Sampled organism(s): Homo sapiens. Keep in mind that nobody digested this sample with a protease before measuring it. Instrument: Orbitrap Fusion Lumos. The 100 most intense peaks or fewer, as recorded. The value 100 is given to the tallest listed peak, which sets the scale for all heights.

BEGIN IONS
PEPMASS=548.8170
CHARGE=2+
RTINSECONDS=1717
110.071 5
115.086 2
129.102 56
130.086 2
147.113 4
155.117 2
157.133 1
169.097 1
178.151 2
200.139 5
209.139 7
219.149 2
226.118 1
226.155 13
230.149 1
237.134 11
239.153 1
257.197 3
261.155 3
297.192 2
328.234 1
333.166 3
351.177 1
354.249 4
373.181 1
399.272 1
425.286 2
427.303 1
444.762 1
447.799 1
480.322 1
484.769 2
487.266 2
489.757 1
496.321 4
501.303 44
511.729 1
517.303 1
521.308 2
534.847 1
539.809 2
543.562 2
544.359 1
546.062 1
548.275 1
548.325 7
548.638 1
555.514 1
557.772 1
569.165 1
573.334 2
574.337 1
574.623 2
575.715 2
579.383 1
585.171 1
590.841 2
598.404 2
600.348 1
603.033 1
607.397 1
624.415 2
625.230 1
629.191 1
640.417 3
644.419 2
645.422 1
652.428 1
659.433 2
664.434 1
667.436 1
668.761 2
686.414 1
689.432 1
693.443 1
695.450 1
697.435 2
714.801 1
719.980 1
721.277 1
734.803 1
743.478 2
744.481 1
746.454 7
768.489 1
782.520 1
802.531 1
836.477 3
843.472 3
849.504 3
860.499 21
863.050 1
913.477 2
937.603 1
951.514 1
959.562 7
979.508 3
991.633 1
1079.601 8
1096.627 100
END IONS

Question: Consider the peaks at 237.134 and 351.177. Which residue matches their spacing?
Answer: The match is asparagine (N): gap 114.043, residue mass 114.043.

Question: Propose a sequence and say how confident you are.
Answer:
  HVNPKFLNK (secure, 99%)

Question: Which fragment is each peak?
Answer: 110.071 -> imm H, 129.102 -> y1-H2O, 130.086 -> y1-NH3, 147.113 -> y1, 209.139 -> a2, 237.134 -> b2, 261.155 -> y2, 333.166 -> b3-H2O, 351.177 -> b3, 521.308 -> y4, 539.809 -> prec-H2O²⁺, 746.454 -> y6, 836.477 -> b7, 843.472 -> y7-NH3, 860.499 -> y7, 959.562 -> y8, 1096.627 -> prec